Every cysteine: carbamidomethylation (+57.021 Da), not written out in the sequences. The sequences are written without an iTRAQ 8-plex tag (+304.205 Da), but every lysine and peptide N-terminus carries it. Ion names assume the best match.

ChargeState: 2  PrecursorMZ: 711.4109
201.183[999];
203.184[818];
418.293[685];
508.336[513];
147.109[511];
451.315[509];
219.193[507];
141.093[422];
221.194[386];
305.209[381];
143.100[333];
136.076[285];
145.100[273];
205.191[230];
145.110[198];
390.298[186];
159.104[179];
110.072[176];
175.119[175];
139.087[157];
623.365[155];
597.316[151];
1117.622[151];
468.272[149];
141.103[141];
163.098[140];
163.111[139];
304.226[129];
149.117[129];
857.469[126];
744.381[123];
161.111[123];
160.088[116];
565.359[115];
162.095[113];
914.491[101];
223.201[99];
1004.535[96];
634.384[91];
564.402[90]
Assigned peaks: 451.315 y1, 508.336 y2, 623.365 y3, 857.469 y5, 1004.535 y6, 418.293 b1, 565.359 b2, 914.491 b5, 634.384 b3-H2O, 390.298 a1, 305.209 whole tag
ID: IFSFDGK - almost certain, 99%
PTMs: only the fixed ones; Formula: C53[13C]14H104N14[15N]2O17; Precursor mass error: -7.3 ppm; Explained intensity: 28%; Organism: Homo sapiens; Order not shown by the fragments: S3-F4

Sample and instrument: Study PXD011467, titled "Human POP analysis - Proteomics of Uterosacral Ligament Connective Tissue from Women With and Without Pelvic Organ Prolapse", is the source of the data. Sample from Homo sapiens. Sample conditions: material: uterosacral ligament connective tissue. Proteolysis was carried out with trypsin. MS instrument: Q Exactive.